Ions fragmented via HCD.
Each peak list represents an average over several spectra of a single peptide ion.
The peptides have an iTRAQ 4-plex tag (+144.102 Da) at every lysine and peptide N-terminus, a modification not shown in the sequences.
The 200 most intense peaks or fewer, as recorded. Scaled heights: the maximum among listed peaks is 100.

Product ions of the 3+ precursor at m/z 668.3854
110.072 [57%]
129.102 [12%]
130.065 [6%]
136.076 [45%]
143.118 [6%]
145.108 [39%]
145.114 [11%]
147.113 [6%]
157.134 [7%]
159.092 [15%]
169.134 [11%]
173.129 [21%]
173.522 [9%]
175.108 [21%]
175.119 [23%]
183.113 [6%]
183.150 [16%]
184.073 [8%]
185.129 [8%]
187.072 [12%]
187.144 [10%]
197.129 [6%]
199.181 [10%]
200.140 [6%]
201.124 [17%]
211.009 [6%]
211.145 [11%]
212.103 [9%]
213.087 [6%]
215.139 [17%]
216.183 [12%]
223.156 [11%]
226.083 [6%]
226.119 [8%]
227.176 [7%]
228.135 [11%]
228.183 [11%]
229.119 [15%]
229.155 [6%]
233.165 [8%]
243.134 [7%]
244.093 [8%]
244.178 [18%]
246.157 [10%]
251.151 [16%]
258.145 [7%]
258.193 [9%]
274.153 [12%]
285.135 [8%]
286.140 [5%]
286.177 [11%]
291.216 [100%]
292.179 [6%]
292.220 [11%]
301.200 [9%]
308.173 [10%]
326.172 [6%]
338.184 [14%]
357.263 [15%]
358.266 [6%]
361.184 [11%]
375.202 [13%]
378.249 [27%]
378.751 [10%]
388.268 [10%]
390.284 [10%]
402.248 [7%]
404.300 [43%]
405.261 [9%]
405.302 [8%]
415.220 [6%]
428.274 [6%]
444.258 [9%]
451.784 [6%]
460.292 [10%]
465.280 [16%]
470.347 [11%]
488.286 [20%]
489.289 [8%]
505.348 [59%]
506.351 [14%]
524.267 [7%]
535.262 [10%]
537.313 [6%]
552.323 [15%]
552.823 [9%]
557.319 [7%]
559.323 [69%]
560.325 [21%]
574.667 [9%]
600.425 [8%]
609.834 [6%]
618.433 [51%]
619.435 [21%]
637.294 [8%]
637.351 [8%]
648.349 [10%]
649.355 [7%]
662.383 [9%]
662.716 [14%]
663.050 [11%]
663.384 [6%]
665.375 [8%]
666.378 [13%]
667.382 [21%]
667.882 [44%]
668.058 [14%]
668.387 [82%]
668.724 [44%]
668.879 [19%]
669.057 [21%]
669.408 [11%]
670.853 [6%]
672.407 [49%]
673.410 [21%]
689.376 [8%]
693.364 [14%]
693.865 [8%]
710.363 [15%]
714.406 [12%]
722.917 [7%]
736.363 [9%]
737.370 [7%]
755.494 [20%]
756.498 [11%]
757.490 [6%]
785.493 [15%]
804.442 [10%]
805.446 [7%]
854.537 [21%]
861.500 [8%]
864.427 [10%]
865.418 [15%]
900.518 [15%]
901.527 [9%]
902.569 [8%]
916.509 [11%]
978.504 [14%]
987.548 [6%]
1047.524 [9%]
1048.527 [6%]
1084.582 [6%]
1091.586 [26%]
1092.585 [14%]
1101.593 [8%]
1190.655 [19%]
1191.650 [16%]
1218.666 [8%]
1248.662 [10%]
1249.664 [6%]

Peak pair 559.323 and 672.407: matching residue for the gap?
The observed gap, 113.084, agrees with the residue mass of leucine or isoleucine (L/I), 113.084.

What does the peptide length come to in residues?
Residues: 15.

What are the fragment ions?
y1	291.216
y2	404.300
y3	505.348
y4	618.433
y5	755.494
y5^2	378.249
y6	902.569
y6^2	451.784
y8^2	552.323
y9	1218.666
y9^2	609.834
y10^2	666.378
y11^2	722.917
b1	274.153
b2	375.202
b3	488.286
b4	559.323
b5	672.407
b6	785.493
b7	900.518
b8	987.548
b9	1101.593
b10	1248.662
b11^2	693.364
y4-H2O	600.425
y11-NH3^2	714.406
a1	246.157
a3	460.292
a6	757.490
prec-H2O^3	662.383
prec-NH3^3	662.716
prec^3	668.387
LA-CO internal	157.134
LA internal	185.129
TL-CO internal	187.144
TL-H2O internal	197.129
II-CO internal	199.181
ID-CO internal	201.124
TL internal	215.139
HL-CO internal	223.156
II internal	227.176
ID internal	229.119
HL internal	251.151
FH internal	285.135
TLA internal	286.177
HLTL internal	465.280
imm. H	110.072
whole tag	145.108
y1 13C	292.220
y5^2 13C	378.751
y2 13C	405.302
b3 13C	489.289
y3 13C	506.351
y8^2 13C	552.823
b4 13C	560.325
y4 13C	619.435
prec-NH3^3 13C	663.050
prec-NH3^3 13C2	663.384
prec^3 13C	668.724
prec^3 13C2	669.057
b5 13C	673.410
b11^2 13C	693.865
y5 13C	756.498
b7 13C	901.527
b10 13C	1249.664

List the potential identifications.
ETLAIIDSNFHLTLK (0.99)

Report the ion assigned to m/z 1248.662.
m/z 1248.662: b10, the first 10 residues (ETLAIIDSNF), charge 1+.

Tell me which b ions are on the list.
b1, b2, b3, b4, b5, b6, b7, b8, b9, b10 and b11.